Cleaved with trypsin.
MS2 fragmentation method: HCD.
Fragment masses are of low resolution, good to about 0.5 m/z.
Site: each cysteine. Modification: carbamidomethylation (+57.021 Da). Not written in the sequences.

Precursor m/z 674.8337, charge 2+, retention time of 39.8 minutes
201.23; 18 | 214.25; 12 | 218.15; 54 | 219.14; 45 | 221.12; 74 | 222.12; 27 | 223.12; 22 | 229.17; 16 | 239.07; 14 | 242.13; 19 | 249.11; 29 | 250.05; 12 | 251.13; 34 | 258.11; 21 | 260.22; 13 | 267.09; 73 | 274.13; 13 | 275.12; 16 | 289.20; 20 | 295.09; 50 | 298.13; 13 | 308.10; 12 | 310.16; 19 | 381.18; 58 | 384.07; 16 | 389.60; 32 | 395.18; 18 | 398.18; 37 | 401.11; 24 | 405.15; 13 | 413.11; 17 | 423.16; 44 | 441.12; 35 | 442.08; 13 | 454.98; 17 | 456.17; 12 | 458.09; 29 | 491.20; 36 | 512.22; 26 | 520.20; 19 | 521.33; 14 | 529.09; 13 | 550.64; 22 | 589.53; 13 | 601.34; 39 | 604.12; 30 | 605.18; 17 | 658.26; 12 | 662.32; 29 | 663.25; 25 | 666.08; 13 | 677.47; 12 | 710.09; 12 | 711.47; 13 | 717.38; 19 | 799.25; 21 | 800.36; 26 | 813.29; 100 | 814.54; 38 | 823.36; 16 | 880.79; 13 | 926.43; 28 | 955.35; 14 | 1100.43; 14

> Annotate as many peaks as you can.
267.09,a2
295.09,b2
395.18,a3
401.11,y3
405.15,b3-H2O
423.16,b3
601.34,y5
666.08,p-H2O 2+
813.29,y7
926.43,y8

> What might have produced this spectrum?
YMQLPDSLPER
Reliability: 99%
Other contenders: none

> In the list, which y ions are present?
y3, y5, y7 and y8.